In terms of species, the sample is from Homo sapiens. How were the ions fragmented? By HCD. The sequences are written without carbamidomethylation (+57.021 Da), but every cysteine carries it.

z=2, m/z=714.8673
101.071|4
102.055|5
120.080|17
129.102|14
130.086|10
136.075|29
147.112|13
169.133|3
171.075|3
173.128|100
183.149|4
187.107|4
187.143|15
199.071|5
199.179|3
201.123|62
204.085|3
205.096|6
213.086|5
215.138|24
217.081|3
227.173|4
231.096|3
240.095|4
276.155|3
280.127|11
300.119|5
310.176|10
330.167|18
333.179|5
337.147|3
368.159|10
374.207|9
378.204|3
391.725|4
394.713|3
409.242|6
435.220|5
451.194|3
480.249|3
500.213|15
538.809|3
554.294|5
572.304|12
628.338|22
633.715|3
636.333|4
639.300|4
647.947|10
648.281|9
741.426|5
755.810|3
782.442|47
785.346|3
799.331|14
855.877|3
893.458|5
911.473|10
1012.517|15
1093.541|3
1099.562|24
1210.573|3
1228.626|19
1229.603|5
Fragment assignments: 102.06 = imm E | 129.10 = y1-H2O | 130.09 = y1-NH3 | 136.08 = imm Y | 147.11 = y1 | 173.13 = a2 | 199.07 = int(ES-H2O) | 201.12 = b2 | 213.09 = int(TE-H2O) | 217.08 = int(ES) | 231.10 = int(TE) | 310.18 = y2 | 330.17 = b3 | 374.21 = int(PIY) | 391.73 = y6++ | 409.24 = y3 | 554.29 = y4-H2O | 572.30 = y4 | 636.33 = int(PIYVY) | 782.44 = y6 | 911.47 = y7 | 1099.56 = y9
Interpretation: SLESTEPIYVYK
Match confidence: high
Error: +1.1 ppm
Intensity explained: 58%
Protein match: Pyridoxal-dependent decarboxylase domain-containing protein 1 (PDXDC1, Q6P996)
Species: Homo sapiens
Neutral mass: 1427.720 Da